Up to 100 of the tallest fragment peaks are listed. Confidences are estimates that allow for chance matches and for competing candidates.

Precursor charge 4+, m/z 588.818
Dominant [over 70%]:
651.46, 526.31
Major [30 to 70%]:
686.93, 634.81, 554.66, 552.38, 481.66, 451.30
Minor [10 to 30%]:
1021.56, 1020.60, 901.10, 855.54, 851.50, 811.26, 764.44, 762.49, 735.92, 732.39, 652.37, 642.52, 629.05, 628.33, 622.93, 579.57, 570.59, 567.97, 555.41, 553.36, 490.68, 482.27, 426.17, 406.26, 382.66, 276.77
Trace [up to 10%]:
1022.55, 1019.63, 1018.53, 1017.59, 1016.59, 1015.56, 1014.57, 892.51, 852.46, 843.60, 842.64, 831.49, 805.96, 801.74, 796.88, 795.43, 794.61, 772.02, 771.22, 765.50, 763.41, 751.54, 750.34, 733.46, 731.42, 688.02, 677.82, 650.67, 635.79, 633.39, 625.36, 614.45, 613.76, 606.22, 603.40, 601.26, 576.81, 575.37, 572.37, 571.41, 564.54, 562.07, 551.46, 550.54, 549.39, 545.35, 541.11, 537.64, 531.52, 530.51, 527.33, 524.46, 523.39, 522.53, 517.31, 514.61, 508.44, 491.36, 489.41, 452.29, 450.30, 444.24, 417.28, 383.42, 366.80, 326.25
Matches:
1. (tmtpro)-AAFGLSEAGFNTAC(cam)VTK(tmtpro) | 0.99
Share of listed intensity explained: 39%; Cleavages seen: 10 of 16; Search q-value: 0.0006; Protein: Succinate dehydrogenase [ubiquinone] flavoprotein subunit, mitochondrial (SDHA, P31040); Residues: 76-92; Taxon: Homo sapiens; Neutral mass: 2351.243 Da; Residues the ladder does not order: A1-L5, N11-T12, C14-V15
Explained peaks: {"451.30": "y1", "552.38": "y2", "276.77": "y2^2+", "406.26": "y4^2+", "549.39": "y7^2+", "622.93": "y8^2+", "686.93": "y10^2+", "751.54": "y11^2+", "764.44": "b5", "526.31": "b8^2+", "554.66": "b9^2+", "628.33": "b10^2+", "735.92": "b12^2+", "901.10": "b15^2+", "762.49": "b13-H2O^2+", "842.64": "b14-H2O^2+ or y13-H2O^2+", "452.29": "y1 13C", "553.36": "y2 13C", "765.50": "b5 13C"}

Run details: Sample species: Homo sapiens. Sample details: material: retina (macular punch inferior to fovea); mixed in multiplex: post-mortem interval 12 h and 18 h, 7 donors; fraction: high pH fraction 31% acetonitrile. The digesting enzyme was trypsin. Acquisition: CID on Orbitrap Eclipse. Fragments were measured at unit resolution, so match them within 0.5 m/z.